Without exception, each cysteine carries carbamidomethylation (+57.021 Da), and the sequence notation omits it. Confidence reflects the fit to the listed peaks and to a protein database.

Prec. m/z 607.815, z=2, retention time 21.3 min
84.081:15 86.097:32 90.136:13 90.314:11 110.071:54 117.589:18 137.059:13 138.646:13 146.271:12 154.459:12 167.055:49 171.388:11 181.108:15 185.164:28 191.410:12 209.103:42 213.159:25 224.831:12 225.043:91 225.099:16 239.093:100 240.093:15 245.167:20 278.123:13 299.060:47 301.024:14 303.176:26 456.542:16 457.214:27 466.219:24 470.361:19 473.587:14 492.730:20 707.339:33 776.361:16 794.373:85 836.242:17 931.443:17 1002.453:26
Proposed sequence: IVAHSFAGEAGR
Conf.: high
Modifications: none
Formula: C53H83N17O16
Cleavages seen: 5 of 11
From protein: Phosphopentomutase (NITMOv2_2483, A0A0K2GD63)
Protein's organism: Nitrospira moscoviensis
Peak identities:
mz,ion
794.373,y8
110.071,imm H
707.339,y7
86.097,imm L/I
185.164,a2
457.214,y9-H2O++
1002.453,y10
303.176,y3
213.159,b2
466.219,y9++
492.730,y10-H2O++
931.443,y9
776.361,y8-H2O

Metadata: organism=Nitrospira moscoviensis. Sample details: run type: fraction series; strain: M-1; genome: NZ_CP011801.1; material: cells; medium: NOB mineral salts medium with nitrite; setting: membrane bioreactor, steady state; extract: soluble protein fraction, high pH reversed-phase fractionated; fraction: high pH fraction 5. The peptides come from proteins digested with trypsin. Instrument used: Q Exactive.